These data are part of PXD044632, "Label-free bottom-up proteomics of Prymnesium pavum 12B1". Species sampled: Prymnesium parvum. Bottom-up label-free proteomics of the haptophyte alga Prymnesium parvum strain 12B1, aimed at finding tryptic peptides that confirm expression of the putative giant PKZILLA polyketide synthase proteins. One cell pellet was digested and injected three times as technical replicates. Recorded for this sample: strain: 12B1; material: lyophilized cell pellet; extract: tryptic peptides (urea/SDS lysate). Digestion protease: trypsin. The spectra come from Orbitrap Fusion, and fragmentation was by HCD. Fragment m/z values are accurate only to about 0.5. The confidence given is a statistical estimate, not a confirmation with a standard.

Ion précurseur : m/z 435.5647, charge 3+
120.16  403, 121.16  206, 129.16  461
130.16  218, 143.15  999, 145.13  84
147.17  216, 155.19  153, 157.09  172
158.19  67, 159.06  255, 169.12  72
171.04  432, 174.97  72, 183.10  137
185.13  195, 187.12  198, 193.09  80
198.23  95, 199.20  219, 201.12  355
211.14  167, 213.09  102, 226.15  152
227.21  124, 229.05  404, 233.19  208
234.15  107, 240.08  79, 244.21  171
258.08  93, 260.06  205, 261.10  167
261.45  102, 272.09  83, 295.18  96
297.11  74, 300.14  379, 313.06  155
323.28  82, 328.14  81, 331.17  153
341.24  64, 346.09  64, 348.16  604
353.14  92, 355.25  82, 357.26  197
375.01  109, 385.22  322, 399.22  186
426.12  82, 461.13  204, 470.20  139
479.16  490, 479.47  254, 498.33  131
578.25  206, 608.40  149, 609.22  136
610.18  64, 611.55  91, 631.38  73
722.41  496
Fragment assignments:
147.17	y1 +K
348.16	y3 +SN
479.16	y4 +M
240.08	y4²⁺
578.25	y5 +V
722.41	y7 +GS
171.04	b2 +AV
399.22	b4 +LD
470.20	b5 +A
479.47	b10²⁺
129.16	y1-H2O
331.17	y3-NH3
143.15	a2
Sequence: AVLDALGSVMSNK
How sure: very high
Molecular formula: C55H97N15O19S
Theoretical neutral mass: 1303.6806 Da
Mass error: -6.4 ppm
Backbone bonds with an ion: 8 of 12
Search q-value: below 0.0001
Taxon: Prymnesium parvum
Measured neutral mass: 1303.672 Da